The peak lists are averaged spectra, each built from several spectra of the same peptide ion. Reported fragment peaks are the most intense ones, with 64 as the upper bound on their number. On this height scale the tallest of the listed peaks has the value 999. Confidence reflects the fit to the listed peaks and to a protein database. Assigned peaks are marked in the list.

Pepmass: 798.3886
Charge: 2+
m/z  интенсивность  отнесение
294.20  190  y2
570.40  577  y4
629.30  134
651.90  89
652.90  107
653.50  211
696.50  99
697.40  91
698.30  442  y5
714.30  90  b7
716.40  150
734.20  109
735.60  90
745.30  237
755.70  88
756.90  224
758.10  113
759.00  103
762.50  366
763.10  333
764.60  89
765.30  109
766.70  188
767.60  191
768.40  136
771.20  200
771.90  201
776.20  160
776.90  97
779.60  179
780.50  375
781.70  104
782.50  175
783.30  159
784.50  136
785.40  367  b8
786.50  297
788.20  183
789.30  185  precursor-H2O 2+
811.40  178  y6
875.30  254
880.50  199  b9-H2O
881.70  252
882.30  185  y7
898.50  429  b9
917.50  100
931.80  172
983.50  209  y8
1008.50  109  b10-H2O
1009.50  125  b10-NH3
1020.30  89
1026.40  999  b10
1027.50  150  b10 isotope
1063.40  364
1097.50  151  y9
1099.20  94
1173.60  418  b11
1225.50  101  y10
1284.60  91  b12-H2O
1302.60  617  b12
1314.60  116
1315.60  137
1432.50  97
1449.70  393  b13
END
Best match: EAGIQNTALQFEFQ
How sure: 99%
PTMs: none
Molecular formula: C71H106N18O24
Calculated monoisotopic mass: 1594.7627 Da
Matched intensity: 46%
Protein: UBX domain-containing protein 2 (ubx2, O14048)
Location: 414-427
Organism: Schizosaccharomyces pombe
Residues the ladder does not order: E1-I4

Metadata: The sample comes from Schizosaccharomyces pombe. The experiment used CID for fragmentation. Fragment masses are of low resolution, good to about 0.5 m/z.